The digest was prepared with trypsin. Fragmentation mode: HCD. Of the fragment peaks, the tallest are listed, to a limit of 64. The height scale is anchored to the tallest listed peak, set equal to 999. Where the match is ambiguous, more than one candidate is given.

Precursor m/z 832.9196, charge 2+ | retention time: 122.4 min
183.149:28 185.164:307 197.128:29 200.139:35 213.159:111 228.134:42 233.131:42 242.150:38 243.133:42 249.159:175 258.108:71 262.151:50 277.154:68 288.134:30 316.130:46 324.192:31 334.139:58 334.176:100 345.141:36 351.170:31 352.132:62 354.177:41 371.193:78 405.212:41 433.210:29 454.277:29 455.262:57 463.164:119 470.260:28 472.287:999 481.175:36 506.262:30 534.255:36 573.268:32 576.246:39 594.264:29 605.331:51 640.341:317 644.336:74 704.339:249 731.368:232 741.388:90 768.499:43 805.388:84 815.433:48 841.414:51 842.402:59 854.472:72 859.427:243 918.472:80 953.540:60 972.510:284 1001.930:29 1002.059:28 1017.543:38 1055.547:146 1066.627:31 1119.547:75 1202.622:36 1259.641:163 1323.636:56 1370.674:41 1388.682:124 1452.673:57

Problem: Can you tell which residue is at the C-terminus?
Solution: R, arginine.

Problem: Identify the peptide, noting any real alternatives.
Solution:
1) VIEGFM[Oxidation]IQSGDPLSR (99%)

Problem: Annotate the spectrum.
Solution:
m/z 185.164: a2
m/z 213.159: b2
m/z 242.150: int(IQ)
m/z 243.133: int(IE)
m/z 262.151: y2
m/z 316.130: int(EGF-18)
m/z 324.192: b3-18
m/z 334.139: int(EGF)
m/z 352.132: int(GFM[Oxidation])
m/z 454.277: y4-18
m/z 455.262: y4-17
m/z 472.287: y4
m/z 481.175: int(EGFM[Oxidation])
m/z 644.336: y6
m/z 731.368: y7
m/z 841.414: y8-18
m/z 842.402: y8-17
m/z 859.427: y8
m/z 972.510: y9
m/z 1055.547: y10-64
m/z 1119.547: y10
m/z 1202.622: y11-64
m/z 1259.641: y12-64
m/z 1323.636: y12
m/z 1388.682: y13-64
m/z 1452.673: y13
Further peaks fit a co-eluting peptide: YLGAELVLTPGAQGM[Oxidation]K/2 at m/z 832.44, with b2 277.154, b3 334.176, y3 351.170, b4 405.212, b5 534.255, y7 704.339, y8 805.388, y9 918.472, y10 1017.543